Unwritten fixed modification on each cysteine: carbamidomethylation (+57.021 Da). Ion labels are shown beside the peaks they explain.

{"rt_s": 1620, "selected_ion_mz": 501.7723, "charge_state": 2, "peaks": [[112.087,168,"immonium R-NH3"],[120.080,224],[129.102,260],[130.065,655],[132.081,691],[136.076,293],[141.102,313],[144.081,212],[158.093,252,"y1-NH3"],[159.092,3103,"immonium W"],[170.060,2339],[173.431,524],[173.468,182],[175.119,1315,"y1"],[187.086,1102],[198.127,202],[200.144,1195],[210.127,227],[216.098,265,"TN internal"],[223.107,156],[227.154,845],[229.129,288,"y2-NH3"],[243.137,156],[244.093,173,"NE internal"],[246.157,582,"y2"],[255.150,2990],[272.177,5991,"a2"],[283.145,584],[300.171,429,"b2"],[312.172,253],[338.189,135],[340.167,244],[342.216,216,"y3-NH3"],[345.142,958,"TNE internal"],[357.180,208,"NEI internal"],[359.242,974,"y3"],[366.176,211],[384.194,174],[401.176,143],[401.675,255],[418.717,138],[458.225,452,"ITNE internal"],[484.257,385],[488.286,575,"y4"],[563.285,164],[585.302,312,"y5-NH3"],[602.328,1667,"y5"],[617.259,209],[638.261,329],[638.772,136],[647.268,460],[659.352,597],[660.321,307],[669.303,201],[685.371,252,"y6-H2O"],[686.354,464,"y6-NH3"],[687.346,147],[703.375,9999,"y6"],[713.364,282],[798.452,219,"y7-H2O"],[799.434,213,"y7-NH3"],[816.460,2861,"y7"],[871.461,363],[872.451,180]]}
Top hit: WITNEIAR
Confidence in the match: 99%
Lower-ranked matches: none
Modified residues: none; Theoretical neutral mass: 1001.5294 Da; Share of listed intensity explained: 63%; Cleavages seen: 7 of 7; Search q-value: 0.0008; Protein: Riboflavin biosynthesis protein RibD (ribD, D5RAX3); Protein positions: 173-180; Taxon: Fusobacterium nucleatum; Measured neutral mass: 1001.530 Da

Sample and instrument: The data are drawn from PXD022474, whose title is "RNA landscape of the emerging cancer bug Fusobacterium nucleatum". Source organism: Fusobacterium nucleatum subsp. nucleatum ATCC 23726. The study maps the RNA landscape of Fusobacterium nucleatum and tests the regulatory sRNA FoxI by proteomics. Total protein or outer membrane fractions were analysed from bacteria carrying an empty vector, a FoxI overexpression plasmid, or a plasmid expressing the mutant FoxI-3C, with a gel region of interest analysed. Conditions of this sample: strain: ATCC 23726. The sample was digested using trypsin. Instrument: Orbitrap Fusion; fragmentation: HCD.